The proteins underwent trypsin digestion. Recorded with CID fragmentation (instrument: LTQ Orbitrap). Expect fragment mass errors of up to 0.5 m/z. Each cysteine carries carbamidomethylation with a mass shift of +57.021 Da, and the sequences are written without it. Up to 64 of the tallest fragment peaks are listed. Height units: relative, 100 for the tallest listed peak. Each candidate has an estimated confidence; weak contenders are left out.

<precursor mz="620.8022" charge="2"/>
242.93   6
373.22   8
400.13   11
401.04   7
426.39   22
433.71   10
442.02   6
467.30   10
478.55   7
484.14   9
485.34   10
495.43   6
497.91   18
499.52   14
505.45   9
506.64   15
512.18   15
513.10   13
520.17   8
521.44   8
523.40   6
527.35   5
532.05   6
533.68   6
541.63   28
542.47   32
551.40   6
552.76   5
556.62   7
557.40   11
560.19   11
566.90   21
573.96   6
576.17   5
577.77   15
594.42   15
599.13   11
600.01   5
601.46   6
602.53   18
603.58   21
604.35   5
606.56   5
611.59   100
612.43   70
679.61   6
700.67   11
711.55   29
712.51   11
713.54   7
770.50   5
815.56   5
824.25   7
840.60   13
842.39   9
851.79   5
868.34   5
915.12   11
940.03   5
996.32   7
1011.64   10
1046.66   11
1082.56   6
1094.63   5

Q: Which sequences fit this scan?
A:
1. SAAGNEVADAHAK, secure

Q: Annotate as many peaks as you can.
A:
- y4, 426.39
- y10^2, 506.64
- y5-H2O, 523.40
- y6-H2O, 594.42
- a7, 601.46
- parent-H2O^2, 611.59
- y7, 711.55
- y7+i, 712.51
- b9, 815.56
- y8, 840.60
- y10, 1011.64
- b12, 1094.63